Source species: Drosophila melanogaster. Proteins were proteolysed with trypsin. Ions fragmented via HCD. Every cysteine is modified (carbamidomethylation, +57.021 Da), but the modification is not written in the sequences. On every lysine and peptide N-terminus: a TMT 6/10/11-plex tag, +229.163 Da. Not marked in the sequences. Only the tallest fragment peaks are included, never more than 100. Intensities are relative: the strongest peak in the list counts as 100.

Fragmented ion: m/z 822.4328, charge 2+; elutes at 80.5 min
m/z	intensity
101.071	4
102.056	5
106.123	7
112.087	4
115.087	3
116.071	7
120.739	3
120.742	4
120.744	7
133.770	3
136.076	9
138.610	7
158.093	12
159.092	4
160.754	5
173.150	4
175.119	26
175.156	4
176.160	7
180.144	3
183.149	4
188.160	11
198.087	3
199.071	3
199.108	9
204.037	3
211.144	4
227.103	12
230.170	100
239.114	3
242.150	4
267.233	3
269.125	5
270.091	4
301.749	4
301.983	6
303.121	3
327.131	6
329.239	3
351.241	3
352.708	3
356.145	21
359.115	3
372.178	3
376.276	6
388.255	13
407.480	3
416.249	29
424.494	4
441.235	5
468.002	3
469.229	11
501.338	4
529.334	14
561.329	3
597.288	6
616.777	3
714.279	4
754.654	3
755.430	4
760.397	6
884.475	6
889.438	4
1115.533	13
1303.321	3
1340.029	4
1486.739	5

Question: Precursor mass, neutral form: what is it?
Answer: The value is 1642.851 Da, the product of (m/z − 1.00728) and 2.

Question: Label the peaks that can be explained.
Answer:
101.071 immonium Q
102.056 immonium E
112.087 immonium R-NH3
158.093 y1-NH3
159.092 immonium W
175.119 y1
230.170 whole tag
356.145 int. PEE
372.178 int. EEL
388.255 a1
416.249 b1
469.229 int. LPEE
501.338 a2
529.334 b2
597.288 int. PEELQ
755.430 b4
760.397 y6
884.475 b5
889.438 y7
1115.533 y9

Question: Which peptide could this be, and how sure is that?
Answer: WLPEELQQSER, probability 0.99

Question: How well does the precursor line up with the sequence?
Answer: The m/z should be 822.4332 in theory, so the error is -0.4 ppm.

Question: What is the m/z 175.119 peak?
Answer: The ion at m/z 175.119 is y1, corresponding to the last residue (R), charge 1+.